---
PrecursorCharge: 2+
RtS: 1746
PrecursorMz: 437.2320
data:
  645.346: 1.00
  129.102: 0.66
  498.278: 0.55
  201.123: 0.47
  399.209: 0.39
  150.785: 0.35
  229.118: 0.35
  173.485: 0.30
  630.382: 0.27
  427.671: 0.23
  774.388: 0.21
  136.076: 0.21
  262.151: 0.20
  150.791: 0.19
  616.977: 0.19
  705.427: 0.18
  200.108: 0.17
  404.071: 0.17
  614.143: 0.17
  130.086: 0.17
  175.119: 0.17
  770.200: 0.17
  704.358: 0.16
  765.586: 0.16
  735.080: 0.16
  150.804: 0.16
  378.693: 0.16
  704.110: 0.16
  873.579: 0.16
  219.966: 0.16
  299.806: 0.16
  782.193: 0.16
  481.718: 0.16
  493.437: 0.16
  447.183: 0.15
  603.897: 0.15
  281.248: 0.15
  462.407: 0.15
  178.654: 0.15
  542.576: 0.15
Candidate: VEFVHSR
Confidence: 0.99
Elemental formula: C39H60N12O11 | Monoisotopic mass: 872.4505 Da | Precursor error: -1.1 ppm | Explained intensity: 36% | Observed mass: 872.449 Da | Order not fixed by the main ion series: none
Fragment matches: 175.119 (y1+ +R) | 262.151 (y2+ +S) | 399.209 (y3+ +H) | 498.278 (y4+ +V) | 645.346 (y5+ +F) | 774.388 (y6+ +E) | 229.118 (b2+ +VE) | 378.693 (y6-H2O++) | 201.123 (a2+)

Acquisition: Species sampled: Chlamydomonas reinhardtii. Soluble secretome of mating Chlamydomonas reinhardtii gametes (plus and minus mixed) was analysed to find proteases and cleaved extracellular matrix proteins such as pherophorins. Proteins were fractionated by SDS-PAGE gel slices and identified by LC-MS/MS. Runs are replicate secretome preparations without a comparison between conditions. Peptides were produced with trypsin as the protease. Analysis was carried out on Orbitrap Fusion.